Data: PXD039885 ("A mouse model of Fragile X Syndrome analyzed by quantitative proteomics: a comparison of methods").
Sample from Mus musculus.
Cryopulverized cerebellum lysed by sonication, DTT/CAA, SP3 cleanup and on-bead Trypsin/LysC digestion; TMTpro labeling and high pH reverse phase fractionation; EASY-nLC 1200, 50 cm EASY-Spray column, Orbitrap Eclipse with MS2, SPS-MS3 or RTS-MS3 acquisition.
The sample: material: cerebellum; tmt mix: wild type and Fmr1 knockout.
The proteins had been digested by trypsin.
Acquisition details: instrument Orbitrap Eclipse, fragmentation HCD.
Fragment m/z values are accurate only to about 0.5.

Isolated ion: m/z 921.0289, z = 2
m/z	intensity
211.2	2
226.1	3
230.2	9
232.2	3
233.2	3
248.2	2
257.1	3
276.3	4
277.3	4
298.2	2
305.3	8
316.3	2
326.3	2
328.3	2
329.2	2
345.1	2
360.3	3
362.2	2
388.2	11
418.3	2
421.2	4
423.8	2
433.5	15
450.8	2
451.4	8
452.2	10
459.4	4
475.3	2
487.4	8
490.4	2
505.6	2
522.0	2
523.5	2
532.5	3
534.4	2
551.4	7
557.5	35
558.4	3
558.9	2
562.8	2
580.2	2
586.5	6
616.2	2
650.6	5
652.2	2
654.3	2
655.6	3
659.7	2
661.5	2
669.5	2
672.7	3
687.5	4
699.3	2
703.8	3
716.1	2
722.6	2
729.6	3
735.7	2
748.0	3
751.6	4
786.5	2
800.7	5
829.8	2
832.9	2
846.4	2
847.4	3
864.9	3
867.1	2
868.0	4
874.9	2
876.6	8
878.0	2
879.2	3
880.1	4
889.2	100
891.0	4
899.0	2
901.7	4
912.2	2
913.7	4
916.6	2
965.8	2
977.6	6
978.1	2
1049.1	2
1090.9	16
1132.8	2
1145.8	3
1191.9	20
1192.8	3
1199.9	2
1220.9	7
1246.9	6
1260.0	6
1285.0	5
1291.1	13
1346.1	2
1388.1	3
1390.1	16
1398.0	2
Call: [+304.2071]-M[+15.9949]VVTLTFGDIVAVR
Match confidence: very high, 99%
Close rivals: none in contention
Mods: a TMTpro tag on the N-terminus and oxidation on M1
Chemical formula: C77[13C]7H142N18[15N]2O23S
Monoisotopic mass: 1840.0453 Da
Share of listed intensity explained: 32%
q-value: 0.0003
From protein: Fatty acid-binding protein, brain (Fabp7, P51880)
Position in protein: 114-127
Order not shown by the fragments: V11-R14
Labelled peaks: 328.3 (y3-NH3), 452.2 (b1), 523.5 (a2), 551.4 (b2), 557.5 (y5), 558.4 (y5 iso1), 650.6 (b3), 655.6 (y6-NH3), 672.7 (y6), 729.6 (y7), 751.6 (b4), 876.6 (y8), 965.8 (b6), 977.6 (y9), 1090.9 (y10), 1191.9 (y11), 1192.8 (y11 iso1), 1285.0 (b9), 1291.1 (y12), 1390.1 (y13), 1398.0 (b10)